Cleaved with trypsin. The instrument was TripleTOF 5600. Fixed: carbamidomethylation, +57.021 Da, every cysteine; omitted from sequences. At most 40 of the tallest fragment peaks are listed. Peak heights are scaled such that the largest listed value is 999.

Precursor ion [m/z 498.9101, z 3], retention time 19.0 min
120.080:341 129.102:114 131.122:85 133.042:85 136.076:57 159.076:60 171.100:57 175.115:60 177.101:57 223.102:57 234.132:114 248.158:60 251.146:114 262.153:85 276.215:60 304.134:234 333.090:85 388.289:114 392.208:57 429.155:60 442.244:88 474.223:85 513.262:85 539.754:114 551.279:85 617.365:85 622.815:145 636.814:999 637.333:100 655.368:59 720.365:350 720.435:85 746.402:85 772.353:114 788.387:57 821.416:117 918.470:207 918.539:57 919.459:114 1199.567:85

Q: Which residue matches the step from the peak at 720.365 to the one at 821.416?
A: Delta = 101.051; match: threonine (T) (residue mass 101.048).

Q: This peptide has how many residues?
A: Residues: 13.

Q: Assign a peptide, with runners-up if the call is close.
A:
1. M(+15.99)GVLCPTGCDLKK, very high

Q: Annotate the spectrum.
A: 388.289: y3; 720.365: y6; 821.416: y7; 918.470: y8; 539.754: y9^2; 304.134: b3; 129.102: y1-18; 636.814: y11-18^2; 159.076: internal-TG; 133.042: imm(C(cam))